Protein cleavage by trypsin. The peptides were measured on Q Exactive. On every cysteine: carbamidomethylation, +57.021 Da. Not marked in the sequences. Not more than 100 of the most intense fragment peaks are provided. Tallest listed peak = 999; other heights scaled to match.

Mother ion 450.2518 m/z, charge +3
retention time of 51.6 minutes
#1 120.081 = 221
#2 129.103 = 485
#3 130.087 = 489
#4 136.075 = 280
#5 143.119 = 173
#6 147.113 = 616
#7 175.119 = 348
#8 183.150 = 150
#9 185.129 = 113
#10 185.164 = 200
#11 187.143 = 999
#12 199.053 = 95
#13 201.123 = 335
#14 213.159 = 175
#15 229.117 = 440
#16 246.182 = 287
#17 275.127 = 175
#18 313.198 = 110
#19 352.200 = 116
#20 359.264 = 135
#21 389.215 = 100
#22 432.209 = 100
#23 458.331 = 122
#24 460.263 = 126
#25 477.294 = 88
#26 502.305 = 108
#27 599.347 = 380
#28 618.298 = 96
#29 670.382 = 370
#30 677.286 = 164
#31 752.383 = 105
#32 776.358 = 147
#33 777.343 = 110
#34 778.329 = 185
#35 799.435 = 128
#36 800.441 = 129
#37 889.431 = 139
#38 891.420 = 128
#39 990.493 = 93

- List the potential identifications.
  {"TLHHECIVLVK": 0.99}

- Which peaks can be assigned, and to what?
  187.143	a2+
147.113	y1+
130.087	y1-NH3+
129.103	y1-H2O+
246.182	y2+
778.329	b6+
359.264	y3+
891.420	b7+
458.331	y4+
352.200	b3+
618.298	b5+
990.493	b8+

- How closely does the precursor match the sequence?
  The error is +0.2 ppm, given a calculated m/z of 450.2517.

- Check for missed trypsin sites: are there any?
  Zero missed sites.